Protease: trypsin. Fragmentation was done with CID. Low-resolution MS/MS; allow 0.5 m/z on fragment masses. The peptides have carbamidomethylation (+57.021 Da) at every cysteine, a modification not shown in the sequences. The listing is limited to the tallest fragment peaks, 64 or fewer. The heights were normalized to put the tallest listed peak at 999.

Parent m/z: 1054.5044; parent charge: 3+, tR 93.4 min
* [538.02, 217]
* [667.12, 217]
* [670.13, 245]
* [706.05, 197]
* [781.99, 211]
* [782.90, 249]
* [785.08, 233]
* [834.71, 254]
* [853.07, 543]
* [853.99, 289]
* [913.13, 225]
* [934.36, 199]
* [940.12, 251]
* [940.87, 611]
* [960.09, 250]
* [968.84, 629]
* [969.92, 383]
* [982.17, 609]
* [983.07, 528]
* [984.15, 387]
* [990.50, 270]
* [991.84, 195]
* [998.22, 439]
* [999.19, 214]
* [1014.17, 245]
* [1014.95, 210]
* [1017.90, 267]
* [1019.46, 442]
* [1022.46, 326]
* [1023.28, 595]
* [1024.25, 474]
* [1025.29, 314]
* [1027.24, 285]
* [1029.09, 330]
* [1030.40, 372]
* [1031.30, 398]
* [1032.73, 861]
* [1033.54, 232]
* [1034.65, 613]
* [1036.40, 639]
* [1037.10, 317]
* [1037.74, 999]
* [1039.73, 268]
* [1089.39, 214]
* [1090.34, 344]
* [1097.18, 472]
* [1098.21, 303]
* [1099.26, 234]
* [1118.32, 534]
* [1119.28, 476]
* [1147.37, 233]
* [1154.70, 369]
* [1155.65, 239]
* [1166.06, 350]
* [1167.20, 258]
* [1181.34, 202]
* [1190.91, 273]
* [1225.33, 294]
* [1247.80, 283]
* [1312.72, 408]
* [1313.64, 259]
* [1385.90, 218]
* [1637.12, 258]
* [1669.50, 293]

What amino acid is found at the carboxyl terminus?
Lysine [K].

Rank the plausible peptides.
KIEDAIDQAIQWLDNNQLAEADEFEDK (confident)

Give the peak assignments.
y17++ 1032.73; y16++ 968.84; y8 982.17; y7 853.07; b10 1097.18; b17++ 998.22; b23++ 1312.72; b20++ 1154.70; y10 1166.06; b19++ 1090.34; b10 iso1 1098.21; b11 1225.33; y7 iso1 853.99; b22++ 1247.80; b21++ 1190.91; y10 iso1 1167.20; b6 670.13; b7 785.08; b8 913.13; b24++ 1385.90; y4 538.02; y5 667.12; y18++ 1089.39; y6 781.99; b21-H2O++ 1181.34; b16++ 934.36; b12++ 706.05

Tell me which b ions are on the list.
b6, b7, b8, b10, b11, b12, b16, b17, b19, b20, b21, b22, b23 and b24.